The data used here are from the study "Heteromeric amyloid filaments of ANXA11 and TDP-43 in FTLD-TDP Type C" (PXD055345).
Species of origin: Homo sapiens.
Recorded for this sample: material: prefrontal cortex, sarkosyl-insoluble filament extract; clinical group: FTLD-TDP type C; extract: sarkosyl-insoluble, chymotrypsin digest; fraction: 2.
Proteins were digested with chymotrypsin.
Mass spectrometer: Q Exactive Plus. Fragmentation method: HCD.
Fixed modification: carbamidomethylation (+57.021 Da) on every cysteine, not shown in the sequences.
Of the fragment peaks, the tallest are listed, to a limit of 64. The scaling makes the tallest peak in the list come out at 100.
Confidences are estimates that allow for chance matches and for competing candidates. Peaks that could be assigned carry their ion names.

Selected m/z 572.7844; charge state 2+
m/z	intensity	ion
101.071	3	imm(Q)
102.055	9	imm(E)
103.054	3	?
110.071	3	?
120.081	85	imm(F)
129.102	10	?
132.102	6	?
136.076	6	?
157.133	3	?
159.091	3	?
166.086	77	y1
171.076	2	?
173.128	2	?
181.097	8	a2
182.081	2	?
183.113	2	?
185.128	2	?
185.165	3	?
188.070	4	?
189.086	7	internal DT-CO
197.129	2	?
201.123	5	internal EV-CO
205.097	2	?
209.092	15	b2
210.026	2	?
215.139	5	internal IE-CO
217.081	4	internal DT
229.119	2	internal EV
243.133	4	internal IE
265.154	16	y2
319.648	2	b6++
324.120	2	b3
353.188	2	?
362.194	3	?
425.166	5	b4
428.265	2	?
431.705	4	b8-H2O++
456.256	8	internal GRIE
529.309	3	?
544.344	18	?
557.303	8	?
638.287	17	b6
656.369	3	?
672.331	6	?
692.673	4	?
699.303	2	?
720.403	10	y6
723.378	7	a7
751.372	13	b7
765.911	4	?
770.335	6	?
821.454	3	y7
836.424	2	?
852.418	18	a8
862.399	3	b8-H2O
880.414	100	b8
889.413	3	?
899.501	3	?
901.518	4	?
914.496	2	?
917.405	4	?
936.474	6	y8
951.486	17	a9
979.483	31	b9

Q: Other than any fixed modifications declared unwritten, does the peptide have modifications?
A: Yes, this peptide has cyclisation to pyroglutamate on the N-terminus.

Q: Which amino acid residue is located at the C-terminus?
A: That is phenylalanine (F).

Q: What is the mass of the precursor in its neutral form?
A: 1143.554 Da [(m/z − 1.00728) × 2].

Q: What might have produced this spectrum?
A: [Gln->pyro-Glu]-QPDTGRIEVF, 99%

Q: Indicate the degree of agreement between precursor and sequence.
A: Since the calculated m/z is 572.7853, the error works out to -1.6 ppm.

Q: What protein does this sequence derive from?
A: Pyruvate carboxylase, mitochondrial (PC, P11498), residues 388 to 397.

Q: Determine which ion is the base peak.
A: Identity of m/z 880.414: b8 - the first 8 residues (QPDTGRIE), charge 1+.